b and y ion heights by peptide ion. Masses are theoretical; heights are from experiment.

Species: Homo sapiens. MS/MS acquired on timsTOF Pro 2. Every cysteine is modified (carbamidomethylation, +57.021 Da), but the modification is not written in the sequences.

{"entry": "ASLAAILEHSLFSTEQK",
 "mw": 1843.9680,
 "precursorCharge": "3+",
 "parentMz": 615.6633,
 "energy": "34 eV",
 "Mz": [272.160, 275.171, 343.198, 404.214, 592.294, 603.293, 659.836, 716.378, 739.362, 751.896, 787.415, 843.957, 939.478, 1076.537, 1205.580, 1318.664],
 "intensity": [99, 91, 75, 69, 11, 73, 100, 81, 60, 42, 79, 63, 63, 96, 82, 34],
 "ion": ["b3", "y2", "b4", "y3", "y5", "y10 2+", "y11 2+", "y12 2+", "y6", "y13 2+", "y14 2+", "y15 2+", "y8", "y9", "y10", "y11"]}

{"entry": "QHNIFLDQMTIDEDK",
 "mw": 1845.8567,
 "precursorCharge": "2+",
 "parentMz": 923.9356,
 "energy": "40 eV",
 "Mz": [266.125, 380.168, 493.252, 506.209, 619.293, 640.320, 720.341, 753.404, 851.382, 868.431, 979.440, 1094.467, 1228.578, 1456.689, 1581.746],
 "intensity": [55, 86, 32, 100, 39, 59, 10, 69, 57, 9, 41, 66, 8, 8, 26],
 "ion": ["b2", "b3", "b4", "y4", "y5", "b5", "y6", "b6", "y7", "b7", "y8", "y9", "b10", "b12", "y13"]}

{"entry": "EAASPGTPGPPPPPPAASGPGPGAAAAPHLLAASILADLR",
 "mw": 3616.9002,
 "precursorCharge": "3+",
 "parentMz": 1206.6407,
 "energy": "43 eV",
 "Mz": [288.203, 614.278, 929.541, 1059.510, 1134.627, 1460.858, 1502.822],
 "intensity": [78, 78, 54, 51, 86, 24, 100],
 "ion": ["y2", "b7", "y9", "b12", "y25 2+", "y14", "y33 2+"]}

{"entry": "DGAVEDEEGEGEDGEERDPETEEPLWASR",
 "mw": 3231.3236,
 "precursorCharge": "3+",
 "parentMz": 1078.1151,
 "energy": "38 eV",
 "Mz": [333.188, 343.161, 472.204, 587.231, 632.352, 657.820, 715.333, 716.273, 729.404, 793.384, 845.316, 858.447, 987.489, 1031.380, 1072.904, 1101.483, 1123.428, 1187.949, 1194.515, 1252.471, 1314.632, 1323.557, 1381.071, 1495.126],
 "intensity": [56, 92, 80, 74, 83, 100, 43, 68, 57, 38, 26, 68, 86, 60, 23, 67, 61, 12, 77, 55, 90, 87, 57, 57],
 "ion": ["y3", "b4", "b5", "b6", "y5", "y11 2+", "y12 2+", "b7", "y6", "y13 2+", "b8", "y7", "y8", "b10", "b20 2+", "y19 2+", "b21 2+", "b22 2+", "y21 2+", "b23 2+", "y11", "y23 2+", "y24 2+", "y26 2+"]}

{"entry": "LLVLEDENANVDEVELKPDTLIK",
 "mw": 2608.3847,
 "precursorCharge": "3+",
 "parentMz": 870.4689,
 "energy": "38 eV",
 "Mz": [227.175, 326.244, 439.328, 474.329, 568.370, 683.397, 686.408, 806.943, 812.440, 814.503, 842.462, 899.483, 926.483, 927.587, 964.005, 997.520, 1021.518, 1056.630, 1086.039, 1111.563, 1142.581, 1155.698, 1192.116, 1210.631, 1248.658, 1284.741, 1399.768, 1612.879],
 "intensity": [48, 100, 16, 23, 19, 22, 50, 26, 18, 31, 36, 33, 4, 28, 45, 7, 41, 16, 61, 24, 50, 16, 18, 17, 28, 21, 15, 10],
 "ion": ["b2", "b3", "b4", "y4", "b5", "b6", "y6", "y14 2+", "b7", "y7", "y15 2+", "y16 2+", "b8", "y8", "y17 2+", "b9", "y18 2+", "y9", "y19 2+", "b10", "y20 2+", "y10", "y21 2+", "b11", "y22 2+", "y11", "y12", "y14"]}

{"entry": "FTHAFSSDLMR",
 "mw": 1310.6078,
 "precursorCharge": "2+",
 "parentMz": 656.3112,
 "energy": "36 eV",
 "Mz": [306.159, 386.182, 419.243, 457.219, 534.270, 621.302, 691.320, 708.334, 855.403, 893.379, 926.440, 1063.499],
 "intensity": [39, 94, 53, 63, 45, 68, 57, 54, 100, 81, 72, 19],
 "ion": ["y2", "b3", "y3", "b4", "y4", "y5", "b6", "y6", "y7", "b8", "y8", "y9"]}

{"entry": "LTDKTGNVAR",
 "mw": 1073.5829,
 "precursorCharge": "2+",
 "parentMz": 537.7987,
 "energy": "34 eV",
 "Mz": [330.166, 458.261, 617.337, 730.373, 860.458, 961.506],
 "intensity": [100, 81, 84, 91, 81, 16],
 "ion": ["b3", "b4", "y6", "b7", "y8", "y9"]}

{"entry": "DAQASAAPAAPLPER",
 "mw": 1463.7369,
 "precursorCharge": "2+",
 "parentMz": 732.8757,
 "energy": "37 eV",
 "Mz": [386.167, 401.214, 473.199, 514.298, 544.236, 611.351, 615.273, 850.478, 854.400, 921.515, 992.552, 1079.584, 1150.621],
 "intensity": [40, 32, 34, 69, 45, 50, 100, 71, 8, 39, 32, 32, 34],
 "ion": ["b4", "y3", "b5", "y4", "b6", "y5", "b7", "y8", "b10", "y9", "y10", "y11", "y12"]}

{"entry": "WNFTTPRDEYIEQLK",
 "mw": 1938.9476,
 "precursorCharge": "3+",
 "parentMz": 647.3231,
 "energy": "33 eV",
 "Mz": [260.197, 301.130, 388.255, 517.298, 549.246, 597.312, 630.382, 645.838, 696.362, 746.886, 776.857, 793.445, 820.420, 877.441, 897.428, 1552.707],
 "intensity": [7, 72, 47, 57, 55, 32, 37, 75, 49, 62, 77, 33, 100, 46, 33, 43],
 "ion": ["y2", "b2", "y3", "y4", "b4", "y9 2+", "y5", "y10 2+", "y11 2+", "y12 2+", "b12 2+", "y6", "y13 2+", "y14 2+", "b14 2+", "b12"]}

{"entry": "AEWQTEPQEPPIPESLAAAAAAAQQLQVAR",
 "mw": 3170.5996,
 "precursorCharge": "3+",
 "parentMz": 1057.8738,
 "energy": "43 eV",
 "Mz": [345.224, 473.283, 586.367, 616.273, 714.426, 745.315, 842.368, 842.484, 883.481, 913.521, 970.427, 984.559, 1037.076, 1055.596, 1099.469, 1126.633, 1197.670, 1214.153, 1268.707, 1339.744, 1406.659],
 "intensity": [22, 25, 33, 22, 51, 100, 49, 38, 55, 26, 24, 28, 55, 33, 18, 23, 6, 48, 18, 33, 26],
 "ion": ["y3", "y4", "y5", "b5", "y6", "b6", "b7", "y7", "y18 2+", "y8", "b8", "y9", "y21 2+", "y10", "b9", "y11", "y12", "y24 2+", "y13", "y14", "b12"]}